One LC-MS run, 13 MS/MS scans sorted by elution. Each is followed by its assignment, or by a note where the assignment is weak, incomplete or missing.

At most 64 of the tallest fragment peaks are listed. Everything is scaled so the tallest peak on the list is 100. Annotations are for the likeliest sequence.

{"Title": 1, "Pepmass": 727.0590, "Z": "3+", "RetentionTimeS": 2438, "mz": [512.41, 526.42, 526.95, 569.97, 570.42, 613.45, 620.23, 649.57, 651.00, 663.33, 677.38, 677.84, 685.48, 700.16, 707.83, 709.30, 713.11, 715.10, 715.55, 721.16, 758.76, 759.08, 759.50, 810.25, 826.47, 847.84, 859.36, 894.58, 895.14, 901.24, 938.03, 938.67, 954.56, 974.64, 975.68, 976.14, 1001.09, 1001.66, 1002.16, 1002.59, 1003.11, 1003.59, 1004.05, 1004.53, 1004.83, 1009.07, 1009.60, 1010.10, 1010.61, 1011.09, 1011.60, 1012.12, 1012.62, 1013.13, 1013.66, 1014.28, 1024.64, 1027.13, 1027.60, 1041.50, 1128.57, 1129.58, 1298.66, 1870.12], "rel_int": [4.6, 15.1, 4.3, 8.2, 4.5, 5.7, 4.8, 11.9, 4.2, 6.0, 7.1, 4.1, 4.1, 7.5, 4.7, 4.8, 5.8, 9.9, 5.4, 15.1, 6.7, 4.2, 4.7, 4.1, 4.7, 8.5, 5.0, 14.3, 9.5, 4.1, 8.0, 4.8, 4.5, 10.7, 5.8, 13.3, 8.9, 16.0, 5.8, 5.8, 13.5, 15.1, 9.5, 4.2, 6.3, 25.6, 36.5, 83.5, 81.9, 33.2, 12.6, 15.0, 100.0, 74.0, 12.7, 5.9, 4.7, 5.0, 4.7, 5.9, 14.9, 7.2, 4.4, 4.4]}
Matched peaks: [(663.33, "y6"), (826.47, "y7"), (954.56, "y8"), (1041.50, "y9"), (1128.57, "y10"), (1298.66, "y12"), (649.57, "y12²⁺"), (894.58, "y14²⁺"), (526.42, "b5²⁺"), (569.97, "b6²⁺"), (613.45, "b7²⁺"), (677.38, "b8²⁺"), (759.08, "b9²⁺"), (859.36, "b11²⁺"), (1003.11, "b14²⁺"), (512.41, "y9-H2O²⁺"), (721.16, "precursor-H2O³⁺"), (1129.58, "y10 M+1")]
Plausible peptides:
1. [TMTpro]-SGK[TMTpro]GISSQYSNTGER | 90%
Modified residues: a TMTpro tag on the N-terminus and a TMTpro tag on K3 | Elemental formula: C79[13C]14H153N23[15N]4O32 | Source protein: Semenogelin II (A0A5F8AN13) | Termini: one end was not made by the enzyme

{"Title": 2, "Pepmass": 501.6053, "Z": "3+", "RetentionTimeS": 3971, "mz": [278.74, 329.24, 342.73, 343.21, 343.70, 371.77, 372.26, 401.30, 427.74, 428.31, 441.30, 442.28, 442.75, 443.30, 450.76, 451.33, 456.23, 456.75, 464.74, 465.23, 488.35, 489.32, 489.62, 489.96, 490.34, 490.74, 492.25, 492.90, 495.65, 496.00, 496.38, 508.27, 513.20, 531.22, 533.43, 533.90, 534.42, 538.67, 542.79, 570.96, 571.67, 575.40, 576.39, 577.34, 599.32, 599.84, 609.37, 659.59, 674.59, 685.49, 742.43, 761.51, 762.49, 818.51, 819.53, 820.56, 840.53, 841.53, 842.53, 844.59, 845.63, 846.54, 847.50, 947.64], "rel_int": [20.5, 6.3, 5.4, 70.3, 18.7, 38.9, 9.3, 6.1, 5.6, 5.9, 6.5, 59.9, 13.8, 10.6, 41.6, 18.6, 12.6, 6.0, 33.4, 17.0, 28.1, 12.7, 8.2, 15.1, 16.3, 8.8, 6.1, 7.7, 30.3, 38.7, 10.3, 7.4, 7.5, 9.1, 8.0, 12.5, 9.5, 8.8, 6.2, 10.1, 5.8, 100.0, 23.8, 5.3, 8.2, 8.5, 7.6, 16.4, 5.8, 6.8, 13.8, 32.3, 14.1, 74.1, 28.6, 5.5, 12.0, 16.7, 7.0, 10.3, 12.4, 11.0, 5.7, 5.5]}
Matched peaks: [(401.30, "y3"), (488.35, "y4"), (575.40, "y5"), (761.51, "y6"), (818.51, "y7"), (947.64, "y8"), (531.22, "y9²⁺"), (442.28, "b1"), (278.74, "b2²⁺"), (685.49, "b3"), (343.21, "b3²⁺"), (742.43, "b4"), (371.77, "b4²⁺"), (464.74, "b5²⁺"), (508.27, "b6²⁺"), (542.79, "b7-H2O²⁺"), (599.32, "b8-H2O²⁺"), (496.00, "precursor-H2O³⁺"), (576.39, "y5 M+1"), (762.49, "y6 M+1"), (819.53, "y7 M+1")]
Plausible peptides:
1. [TMTpro]-HNEGWSSLLR | 99%
Modified residues: a TMTpro tag on the N-terminus | Elemental formula: C60[13C]7H104N18[15N]2O19 | Termini: one end was not made by the enzyme

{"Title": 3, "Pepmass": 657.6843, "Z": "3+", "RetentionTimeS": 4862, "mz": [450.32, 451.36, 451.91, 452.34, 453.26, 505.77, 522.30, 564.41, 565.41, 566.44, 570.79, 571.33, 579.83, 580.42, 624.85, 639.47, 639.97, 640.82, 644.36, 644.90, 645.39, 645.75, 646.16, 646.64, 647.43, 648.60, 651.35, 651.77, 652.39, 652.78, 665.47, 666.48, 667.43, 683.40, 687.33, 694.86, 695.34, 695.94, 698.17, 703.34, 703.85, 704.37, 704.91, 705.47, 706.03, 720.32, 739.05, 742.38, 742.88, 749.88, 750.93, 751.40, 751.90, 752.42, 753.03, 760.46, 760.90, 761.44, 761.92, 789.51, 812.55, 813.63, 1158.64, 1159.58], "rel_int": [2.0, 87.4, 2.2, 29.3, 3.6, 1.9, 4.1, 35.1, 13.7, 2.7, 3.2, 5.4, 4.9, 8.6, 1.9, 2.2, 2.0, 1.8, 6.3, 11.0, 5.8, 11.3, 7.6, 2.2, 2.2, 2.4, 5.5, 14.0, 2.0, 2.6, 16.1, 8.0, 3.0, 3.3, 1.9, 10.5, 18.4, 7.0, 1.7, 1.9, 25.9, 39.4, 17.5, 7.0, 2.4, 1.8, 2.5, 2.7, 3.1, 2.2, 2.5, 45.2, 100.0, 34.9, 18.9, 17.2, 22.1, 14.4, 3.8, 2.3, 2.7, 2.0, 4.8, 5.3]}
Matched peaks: [(451.36, "y1"), (564.41, "y2"), (665.47, "y3"), (812.55, "y4"), (683.40, "b4"), (1158.64, "b9"), (579.83, "b9²⁺"), (703.85, "b11²⁺"), (694.86, "b11-H2O²⁺"), (651.77, "precursor-H2O³⁺"), (565.41, "y2 M+1"), (666.48, "y3 M+1")]
Plausible peptides:
1. [TMTpro]-FSGSGSDTDFTLK[TMTpro] with an M+1 precursor | 99%
Modified residues: a TMTpro tag on the N-terminus and a TMTpro tag on K13 | Elemental formula: C75[13C]14H138N16[15N]4O29

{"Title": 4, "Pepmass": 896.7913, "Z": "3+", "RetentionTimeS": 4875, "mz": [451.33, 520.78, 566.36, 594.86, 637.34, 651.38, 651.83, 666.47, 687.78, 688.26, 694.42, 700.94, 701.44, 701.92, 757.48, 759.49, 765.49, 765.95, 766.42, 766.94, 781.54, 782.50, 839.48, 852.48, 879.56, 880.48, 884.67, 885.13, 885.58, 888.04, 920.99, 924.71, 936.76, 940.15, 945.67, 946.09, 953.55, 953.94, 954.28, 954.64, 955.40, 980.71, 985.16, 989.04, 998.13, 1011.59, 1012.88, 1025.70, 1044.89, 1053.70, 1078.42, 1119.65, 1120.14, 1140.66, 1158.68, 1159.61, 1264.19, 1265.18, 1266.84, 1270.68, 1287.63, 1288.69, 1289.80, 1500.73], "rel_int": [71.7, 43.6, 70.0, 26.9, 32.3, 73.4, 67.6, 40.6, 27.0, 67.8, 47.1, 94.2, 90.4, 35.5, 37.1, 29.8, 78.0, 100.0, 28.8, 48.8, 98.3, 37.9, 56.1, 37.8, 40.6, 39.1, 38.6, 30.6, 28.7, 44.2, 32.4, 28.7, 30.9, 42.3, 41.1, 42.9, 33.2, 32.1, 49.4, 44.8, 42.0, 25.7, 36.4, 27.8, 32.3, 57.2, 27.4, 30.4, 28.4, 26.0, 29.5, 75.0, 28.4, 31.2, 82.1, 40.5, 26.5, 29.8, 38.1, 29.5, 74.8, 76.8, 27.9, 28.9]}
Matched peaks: [(451.33, "y1"), (566.36, "y2"), (694.42, "y3"), (781.54, "y4"), (1011.59, "y6"), (1158.68, "y7"), (1287.63, "y8"), (1500.73, "y10"), (936.76, "y13²⁺"), (759.49, "b4"), (953.55, "b6"), (520.78, "b7²⁺"), (651.38, "b9²⁺"), (700.94, "b10²⁺"), (765.49, "b11²⁺"), (954.28, "b14²⁺"), (1270.68, "y8-NH3"), (782.50, "y4 M+1"), (1159.61, "y7 M+1")]
Plausible peptides:
1. [TMTpro]-ILNNGHSFNVEFDDSQDK[TMTpro] with an M+1 precursor | 55%
2. [TMTpro]-ILNN[Deamidated]GHSFNVEFDDSQDK[TMTpro] | 10%
3. [TMTpro]-ILNNGHSFN[Deamidated]VEFDDSQDK[TMTpro] | 10%

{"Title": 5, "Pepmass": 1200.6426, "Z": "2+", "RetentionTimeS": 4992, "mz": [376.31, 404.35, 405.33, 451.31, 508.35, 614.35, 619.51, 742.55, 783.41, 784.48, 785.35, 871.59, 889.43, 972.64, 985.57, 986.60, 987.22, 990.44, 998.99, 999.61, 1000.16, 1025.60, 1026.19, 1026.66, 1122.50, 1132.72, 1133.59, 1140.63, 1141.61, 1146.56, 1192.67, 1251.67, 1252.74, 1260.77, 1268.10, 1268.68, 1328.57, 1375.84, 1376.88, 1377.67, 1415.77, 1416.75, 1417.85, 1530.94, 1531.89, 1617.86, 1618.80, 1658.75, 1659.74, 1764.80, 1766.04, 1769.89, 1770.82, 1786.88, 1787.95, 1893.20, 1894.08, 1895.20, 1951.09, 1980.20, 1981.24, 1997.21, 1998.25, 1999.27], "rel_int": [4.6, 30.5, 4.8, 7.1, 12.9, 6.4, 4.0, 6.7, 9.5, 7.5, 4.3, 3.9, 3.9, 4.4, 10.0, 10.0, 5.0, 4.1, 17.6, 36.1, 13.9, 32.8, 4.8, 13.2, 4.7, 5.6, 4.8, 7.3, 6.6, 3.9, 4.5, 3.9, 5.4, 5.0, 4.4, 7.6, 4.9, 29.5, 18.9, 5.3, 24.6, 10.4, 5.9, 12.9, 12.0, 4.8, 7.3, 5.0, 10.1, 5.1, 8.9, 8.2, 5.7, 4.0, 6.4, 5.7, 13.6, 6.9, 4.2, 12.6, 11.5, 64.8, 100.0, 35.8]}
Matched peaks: [(451.31, "y1"), (508.35, "y2"), (783.41, "y4"), (1025.60, "y6"), (1140.63, "y7"), (1268.68, "y8"), (1415.77, "y9"), (1530.94, "y10"), (1658.75, "y11"), (1786.88, "y12"), (1997.21, "y14"), (998.99, "y14²⁺"), (404.35, "b1"), (614.35, "b3"), (742.55, "b4"), (985.57, "b6"), (1132.72, "b7"), (1260.77, "b8"), (1375.84, "b9"), (1617.86, "b11"), (1764.80, "b12"), (619.51, "y3-NH3"), (1251.67, "y8-NH3"), (1769.89, "y12-NH3"), (376.31, "a1"), (405.33, "b1 M+1"), (1133.59, "b7 M+1"), (1141.61, "y7 M+1"), (1376.88, "b9 M+1"), (1416.75, "y9 M+1"), (1531.89, "y10 M+1"), (1770.82, "y12-NH3 M+1")]
Plausible peptides:
1. [TMTpro]-VPLQQN[Deamidated]FQDNQFQGK[TMTpro] | 65%
2. [TMTpro]-VPLQQ[Deamidated]NFQDNQFQGK[TMTpro] | 30%
Localization is not certain.

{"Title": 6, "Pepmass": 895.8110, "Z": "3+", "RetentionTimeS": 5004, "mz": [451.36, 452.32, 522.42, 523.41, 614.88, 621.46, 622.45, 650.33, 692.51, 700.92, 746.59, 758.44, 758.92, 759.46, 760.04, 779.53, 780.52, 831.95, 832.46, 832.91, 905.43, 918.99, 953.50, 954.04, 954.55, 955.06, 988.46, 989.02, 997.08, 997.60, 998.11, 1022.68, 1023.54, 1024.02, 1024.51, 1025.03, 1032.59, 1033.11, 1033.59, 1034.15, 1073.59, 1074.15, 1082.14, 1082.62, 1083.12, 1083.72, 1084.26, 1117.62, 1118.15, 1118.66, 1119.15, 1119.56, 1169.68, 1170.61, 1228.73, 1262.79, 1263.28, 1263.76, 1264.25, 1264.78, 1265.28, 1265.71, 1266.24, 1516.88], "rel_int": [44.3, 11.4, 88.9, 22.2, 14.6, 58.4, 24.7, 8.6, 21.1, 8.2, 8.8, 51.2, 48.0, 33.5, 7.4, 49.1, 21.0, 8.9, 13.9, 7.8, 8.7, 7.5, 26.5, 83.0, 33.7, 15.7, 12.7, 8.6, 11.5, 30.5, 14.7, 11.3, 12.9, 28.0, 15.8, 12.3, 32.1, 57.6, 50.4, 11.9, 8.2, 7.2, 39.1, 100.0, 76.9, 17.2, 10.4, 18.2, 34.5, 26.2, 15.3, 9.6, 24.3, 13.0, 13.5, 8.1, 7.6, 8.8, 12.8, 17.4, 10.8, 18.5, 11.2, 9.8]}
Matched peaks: [(451.36, "y1"), (522.42, "y2"), (621.46, "y3"), (692.51, "y4"), (779.53, "y5"), (1022.68, "y7"), (1169.68, "y8"), (1228.73, "b8"), (614.88, "b8²⁺"), (650.33, "b9²⁺"), (700.92, "b10²⁺"), (758.44, "b11²⁺"), (831.95, "b12²⁺"), (953.50, "b14²⁺"), (997.08, "b15²⁺"), (1032.59, "b16²⁺"), (1082.14, "b17²⁺"), (1117.62, "b18²⁺"), (1023.54, "b16-H2O²⁺"), (452.32, "y1 M+1"), (523.41, "y2 M+1"), (622.45, "y3 M+1"), (780.52, "y5 M+1"), (1170.61, "y8 M+1")]
Plausible peptides:
1. [TMTpro]-RLYGSEAFATDFQDSAVAK[TMTpro] with an M+1 precursor | 90%
Modified residues: a TMTpro tag on the N-terminus and a TMTpro tag on K19 | Elemental formula: C108[13C]14H188N26[15N]4O37

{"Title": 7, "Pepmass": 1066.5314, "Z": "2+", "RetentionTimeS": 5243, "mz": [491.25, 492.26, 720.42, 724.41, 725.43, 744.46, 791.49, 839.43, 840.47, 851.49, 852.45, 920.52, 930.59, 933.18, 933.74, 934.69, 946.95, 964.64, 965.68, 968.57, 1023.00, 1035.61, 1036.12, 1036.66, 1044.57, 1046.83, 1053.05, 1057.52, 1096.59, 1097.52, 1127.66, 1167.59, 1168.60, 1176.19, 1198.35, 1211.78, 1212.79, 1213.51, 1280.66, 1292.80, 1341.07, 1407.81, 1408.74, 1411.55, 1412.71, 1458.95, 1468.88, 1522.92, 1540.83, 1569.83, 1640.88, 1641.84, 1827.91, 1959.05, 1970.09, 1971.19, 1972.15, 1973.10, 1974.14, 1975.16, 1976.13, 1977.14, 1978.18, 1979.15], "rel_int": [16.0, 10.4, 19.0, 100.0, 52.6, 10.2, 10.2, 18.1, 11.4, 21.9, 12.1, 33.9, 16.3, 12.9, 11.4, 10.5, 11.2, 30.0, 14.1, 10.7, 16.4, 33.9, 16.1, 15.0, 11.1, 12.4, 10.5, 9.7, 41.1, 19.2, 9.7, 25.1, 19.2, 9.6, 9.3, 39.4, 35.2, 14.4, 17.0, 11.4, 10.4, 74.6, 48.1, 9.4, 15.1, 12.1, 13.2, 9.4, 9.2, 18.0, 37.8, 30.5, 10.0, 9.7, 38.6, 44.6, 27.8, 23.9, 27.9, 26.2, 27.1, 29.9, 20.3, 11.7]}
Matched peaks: [(724.41, "y8"), (839.43, "y9"), (968.57, "y10"), (1096.59, "y12"), (1167.59, "y13"), (1280.66, "y14"), (1640.88, "y17"), (491.25, "b1"), (720.42, "b3"), (851.49, "b4"), (964.64, "b5"), (1035.61, "b6"), (1292.80, "b9"), (1407.81, "b10"), (725.43, "y8 M+1"), (840.47, "y9 M+1"), (852.45, "b4 M+1"), (965.68, "b5 M+1"), (1097.52, "y12 M+1"), (1168.60, "y13 M+1"), (1408.74, "b10 M+1"), (1641.84, "y17 M+1")]
Plausible peptides:
1. [TMTpro]-WTQMLAGAEDGGPGPSPR with an M+1 precursor | 90%
Modified residues: a TMTpro tag on the N-terminus | Elemental formula: C86[13C]7H144N24[15N]2O29S

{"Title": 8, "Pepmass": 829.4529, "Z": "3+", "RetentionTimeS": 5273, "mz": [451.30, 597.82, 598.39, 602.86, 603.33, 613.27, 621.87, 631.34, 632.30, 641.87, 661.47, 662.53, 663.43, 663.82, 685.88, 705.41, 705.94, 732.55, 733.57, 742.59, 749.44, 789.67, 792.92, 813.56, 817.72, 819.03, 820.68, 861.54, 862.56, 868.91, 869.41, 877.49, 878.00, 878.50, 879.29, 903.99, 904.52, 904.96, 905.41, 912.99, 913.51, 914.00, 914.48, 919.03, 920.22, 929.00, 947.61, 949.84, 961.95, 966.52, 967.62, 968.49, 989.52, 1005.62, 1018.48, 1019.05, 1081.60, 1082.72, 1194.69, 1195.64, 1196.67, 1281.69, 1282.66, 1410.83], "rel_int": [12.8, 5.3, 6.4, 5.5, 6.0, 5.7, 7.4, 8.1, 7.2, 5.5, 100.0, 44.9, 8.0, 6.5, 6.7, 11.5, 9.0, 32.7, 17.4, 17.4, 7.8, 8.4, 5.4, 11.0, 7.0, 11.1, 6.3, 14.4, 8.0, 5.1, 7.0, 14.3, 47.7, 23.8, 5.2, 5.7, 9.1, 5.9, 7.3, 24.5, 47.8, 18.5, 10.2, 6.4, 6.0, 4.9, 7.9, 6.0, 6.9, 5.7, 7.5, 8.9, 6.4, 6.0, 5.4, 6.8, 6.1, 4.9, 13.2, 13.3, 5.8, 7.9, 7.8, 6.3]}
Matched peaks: [(451.30, "y1"), (661.47, "y3"), (732.55, "y4"), (861.54, "y5"), (989.52, "y6"), (602.86, "y9²⁺"), (966.52, "b6"), (1081.60, "b7"), (1194.69, "b8"), (1281.69, "b9"), (705.41, "b11²⁺"), (912.99, "b15²⁺"), (878.50, "b5-NH3"), (903.99, "b15-H2O²⁺"), (877.49, "b5-H2O or b14²⁺"), (662.53, "y3 M+1"), (733.57, "y4 M+1"), (862.56, "y5 M+1"), (1082.72, "b7 M+1"), (1282.66, "b9 M+1")]
Plausible peptides:
1. [TMTpro]-IFSNEADLSGASQEAPLK[TMTpro] with an M+1 precursor | 55%
2. [TMTpro]-IFSN[Deamidated]EADLSGASQEAPLK[TMTpro] | 25%
A deamidated peptide is hard to tell from a heavier isotope of the unmodified one.

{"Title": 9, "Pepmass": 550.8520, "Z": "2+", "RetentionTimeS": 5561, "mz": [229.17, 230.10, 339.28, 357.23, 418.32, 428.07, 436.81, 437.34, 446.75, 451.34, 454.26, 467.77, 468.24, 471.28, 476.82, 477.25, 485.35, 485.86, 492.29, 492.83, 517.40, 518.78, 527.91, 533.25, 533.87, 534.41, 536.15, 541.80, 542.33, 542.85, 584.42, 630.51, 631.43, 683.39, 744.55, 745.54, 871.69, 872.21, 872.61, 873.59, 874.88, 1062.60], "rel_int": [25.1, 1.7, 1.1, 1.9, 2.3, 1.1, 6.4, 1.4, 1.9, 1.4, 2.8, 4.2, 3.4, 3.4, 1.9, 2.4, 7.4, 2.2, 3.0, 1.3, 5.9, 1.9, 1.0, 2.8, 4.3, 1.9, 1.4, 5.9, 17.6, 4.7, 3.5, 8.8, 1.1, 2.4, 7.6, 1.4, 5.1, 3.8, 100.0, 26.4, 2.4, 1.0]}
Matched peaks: [(229.17, "y2"), (357.23, "y3"), (471.28, "y4"), (584.42, "y5"), (683.39, "y6"), (418.32, "b1"), (517.40, "b2"), (630.51, "b3"), (744.55, "b4"), (872.61, "b5"), (454.26, "y4-NH3"), (541.80, "precursor-H2O²⁺"), (631.43, "b3 M+1"), (745.54, "b4 M+1"), (873.59, "b5 M+1")]
Plausible peptides:
1. [TMTpro]-LVLNQPL | 99%
Modified residues: a TMTpro tag on the N-terminus | Elemental formula: C45[13C]7H90N10[15N]2O13 | Termini: one end was not made by the enzyme

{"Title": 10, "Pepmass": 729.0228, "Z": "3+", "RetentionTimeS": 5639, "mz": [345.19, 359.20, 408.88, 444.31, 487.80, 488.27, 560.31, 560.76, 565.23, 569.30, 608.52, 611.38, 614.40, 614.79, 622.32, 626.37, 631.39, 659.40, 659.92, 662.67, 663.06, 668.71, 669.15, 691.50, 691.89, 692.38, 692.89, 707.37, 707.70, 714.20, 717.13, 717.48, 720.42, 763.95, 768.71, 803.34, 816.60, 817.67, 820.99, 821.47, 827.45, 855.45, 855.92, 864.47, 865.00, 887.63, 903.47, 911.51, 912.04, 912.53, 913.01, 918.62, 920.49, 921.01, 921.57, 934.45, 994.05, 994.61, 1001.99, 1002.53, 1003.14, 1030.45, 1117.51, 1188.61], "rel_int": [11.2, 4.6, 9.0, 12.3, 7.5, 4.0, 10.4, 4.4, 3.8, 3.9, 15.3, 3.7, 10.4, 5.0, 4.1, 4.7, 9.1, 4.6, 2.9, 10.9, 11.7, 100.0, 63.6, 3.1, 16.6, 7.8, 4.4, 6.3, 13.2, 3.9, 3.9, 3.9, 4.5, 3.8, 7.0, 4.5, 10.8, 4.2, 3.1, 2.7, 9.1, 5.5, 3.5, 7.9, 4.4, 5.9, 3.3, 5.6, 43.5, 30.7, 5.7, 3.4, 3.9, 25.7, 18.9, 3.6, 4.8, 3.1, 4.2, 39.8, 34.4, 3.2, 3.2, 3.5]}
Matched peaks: [(345.19, "y2"), (659.40, "y5"), (803.34, "y7"), (934.45, "y8"), (717.48, "b5"), (816.60, "b6"), (408.88, "b6²⁺"), (887.63, "b7"), (444.31, "b7²⁺"), (626.37, "b10²⁺"), (691.89, "b11²⁺"), (720.42, "b12²⁺"), (763.95, "b13²⁺"), (820.99, "b14²⁺"), (864.47, "b15²⁺"), (921.01, "b16²⁺"), (1002.53, "b17²⁺"), (560.31, "b9-H2O²⁺"), (912.04, "b16-H2O²⁺"), (817.67, "b6 M+1")]
Plausible peptides:
1. [TMTpro]-AAQAAVASYNMGSNSLYY | 90%
Modified residues: a TMTpro tag on the N-terminus | Elemental formula: C90[13C]7H146N22[15N]2O31S | Termini: one end was not made by the enzyme

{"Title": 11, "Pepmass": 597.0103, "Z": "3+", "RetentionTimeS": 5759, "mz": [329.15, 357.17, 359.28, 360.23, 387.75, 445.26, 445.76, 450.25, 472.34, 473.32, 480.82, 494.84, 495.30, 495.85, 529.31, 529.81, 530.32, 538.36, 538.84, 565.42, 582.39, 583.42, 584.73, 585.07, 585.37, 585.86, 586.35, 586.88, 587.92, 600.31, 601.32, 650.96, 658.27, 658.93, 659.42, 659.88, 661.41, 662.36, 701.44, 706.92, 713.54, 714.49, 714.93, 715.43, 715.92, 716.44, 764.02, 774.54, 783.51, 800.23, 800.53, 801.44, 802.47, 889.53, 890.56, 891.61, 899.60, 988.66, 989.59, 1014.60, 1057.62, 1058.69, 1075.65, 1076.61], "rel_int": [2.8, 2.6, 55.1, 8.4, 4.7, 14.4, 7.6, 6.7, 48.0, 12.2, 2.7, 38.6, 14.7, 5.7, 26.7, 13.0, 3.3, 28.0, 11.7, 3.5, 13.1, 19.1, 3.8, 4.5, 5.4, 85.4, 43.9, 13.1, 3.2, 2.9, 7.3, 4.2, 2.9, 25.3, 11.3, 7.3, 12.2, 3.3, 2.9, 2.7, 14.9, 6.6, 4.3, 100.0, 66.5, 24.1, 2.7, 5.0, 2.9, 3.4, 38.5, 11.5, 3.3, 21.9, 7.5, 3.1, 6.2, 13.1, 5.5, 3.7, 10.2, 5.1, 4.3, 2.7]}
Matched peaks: [(359.28, "y3"), (472.34, "y4"), (600.31, "y5"), (713.54, "y6"), (800.53, "y7"), (899.60, "y8"), (450.25, "y8²⁺"), (1014.60, "y9"), (661.41, "b3"), (774.54, "b4"), (889.53, "b5"), (988.66, "b6"), (494.84, "b6²⁺"), (1075.65, "b7"), (538.36, "b7²⁺"), (658.93, "b9²⁺"), (715.43, "b10²⁺"), (764.02, "b11²⁺"), (582.39, "y5-H2O"), (583.42, "y5-NH3"), (783.51, "y7-NH3"), (1057.62, "b7-H2O"), (585.86, "b8-H2O²⁺"), (529.31, "b7-H2O²⁺ or b2-H2O"), (360.23, "y3 M+1"), (473.32, "y4 M+1"), (662.36, "b3 M+1"), (714.49, "y6 M+1"), (801.44, "y7 M+1"), (890.56, "b5 M+1"), (989.59, "b6 M+1"), (1058.69, "b7-H2O M+1"), (1076.61, "b7 M+1")]
Plausible peptides:
1. [TMTpro]-ELNLDVSLQLPSR with an M+1 precursor | 80%
2. [TMTpro]-ELNLDVSIQLPSR with an M+1 precursor | 20%
Leucine and isoleucine cannot be told apart here.

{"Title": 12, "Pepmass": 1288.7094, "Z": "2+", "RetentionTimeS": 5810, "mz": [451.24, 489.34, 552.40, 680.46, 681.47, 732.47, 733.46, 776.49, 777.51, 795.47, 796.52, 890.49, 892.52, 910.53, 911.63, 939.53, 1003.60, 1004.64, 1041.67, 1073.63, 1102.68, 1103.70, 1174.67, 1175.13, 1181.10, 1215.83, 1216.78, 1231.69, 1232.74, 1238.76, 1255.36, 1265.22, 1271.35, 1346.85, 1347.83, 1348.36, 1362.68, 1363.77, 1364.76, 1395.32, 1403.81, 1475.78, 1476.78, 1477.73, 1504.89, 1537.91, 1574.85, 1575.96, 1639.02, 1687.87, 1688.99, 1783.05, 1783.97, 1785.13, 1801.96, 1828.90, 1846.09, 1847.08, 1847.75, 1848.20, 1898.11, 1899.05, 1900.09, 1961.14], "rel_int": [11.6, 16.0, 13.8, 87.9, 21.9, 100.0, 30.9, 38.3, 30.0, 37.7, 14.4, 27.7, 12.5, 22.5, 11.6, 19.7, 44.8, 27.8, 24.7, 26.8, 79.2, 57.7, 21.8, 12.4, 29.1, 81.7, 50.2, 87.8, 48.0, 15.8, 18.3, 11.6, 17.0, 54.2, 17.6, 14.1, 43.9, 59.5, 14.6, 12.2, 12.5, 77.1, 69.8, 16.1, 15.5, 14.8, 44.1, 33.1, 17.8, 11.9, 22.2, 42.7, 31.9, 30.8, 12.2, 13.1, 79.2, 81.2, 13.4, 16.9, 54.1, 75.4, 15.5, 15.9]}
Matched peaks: -
Plausible peptides: unassigned

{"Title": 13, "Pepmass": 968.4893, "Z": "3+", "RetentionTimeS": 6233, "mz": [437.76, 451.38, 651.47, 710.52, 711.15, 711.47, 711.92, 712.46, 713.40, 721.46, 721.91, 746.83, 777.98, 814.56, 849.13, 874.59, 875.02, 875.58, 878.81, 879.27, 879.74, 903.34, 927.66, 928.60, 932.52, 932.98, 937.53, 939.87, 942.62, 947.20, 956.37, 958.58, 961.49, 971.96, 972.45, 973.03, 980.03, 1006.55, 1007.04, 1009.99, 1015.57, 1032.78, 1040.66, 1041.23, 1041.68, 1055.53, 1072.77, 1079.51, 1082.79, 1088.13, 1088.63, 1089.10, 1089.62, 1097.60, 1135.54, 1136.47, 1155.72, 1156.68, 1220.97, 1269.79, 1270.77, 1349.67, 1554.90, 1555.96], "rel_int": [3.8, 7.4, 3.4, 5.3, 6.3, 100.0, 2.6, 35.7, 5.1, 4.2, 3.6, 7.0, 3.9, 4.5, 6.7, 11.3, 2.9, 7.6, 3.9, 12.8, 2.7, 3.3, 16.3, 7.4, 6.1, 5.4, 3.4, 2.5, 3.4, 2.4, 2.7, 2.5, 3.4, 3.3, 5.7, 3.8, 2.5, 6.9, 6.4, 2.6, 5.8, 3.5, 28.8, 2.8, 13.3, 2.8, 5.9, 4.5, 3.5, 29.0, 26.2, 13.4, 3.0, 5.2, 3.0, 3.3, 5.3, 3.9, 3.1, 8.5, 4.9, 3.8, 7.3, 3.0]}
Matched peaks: [(451.38, "y1"), (711.47, "y3"), (874.59, "y4"), (1349.67, "y9"), (875.02, "y13²⁺"), (932.52, "y14²⁺"), (651.47, "b3"), (814.56, "b4"), (1040.66, "b6"), (1155.72, "b7"), (1269.79, "b8"), (721.46, "b10²⁺"), (1554.90, "b11"), (777.98, "b11²⁺"), (879.27, "b13²⁺"), (1006.55, "b16-H2O²⁺"), (1088.13, "b17-H2O²⁺"), (927.66, "b5 or b14-H2O²⁺"), (1156.68, "b7 M+1"), (1270.77, "b8 M+1"), (1555.96, "b11 M+1")]
Plausible peptides:
1. [TMTpro]-AFQYIIDNN[Deamidated]GIDSDASYPYK[TMTpro] | 75%
2. [TMTpro]-AFQYIIDN[Deamidated]NGIDSDASYPYK[TMTpro] | 20%
Localization is not certain.

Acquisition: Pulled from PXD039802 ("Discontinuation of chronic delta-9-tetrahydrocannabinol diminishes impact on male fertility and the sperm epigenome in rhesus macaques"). Sample species: Macaca mulatta. Adult male rhesus macaques consumed daily THC edibles with stepwise dose increases, then stopped THC; each animal served as its own control. Seminal fluid was sampled before THC, at moderate and heavy THC doses, and after discontinuation, and compared by TMT quantitative proteomics. Experimental condition: run type: fraction series; material: seminal fluid; mixed conditions: pre-THC, moderate THC, heavy THC and post-discontinuation samples plus pooled reference. Digested with trypsin. The instrument was Orbitrap Fusion. Fragment tolerance: 0.5 m/z.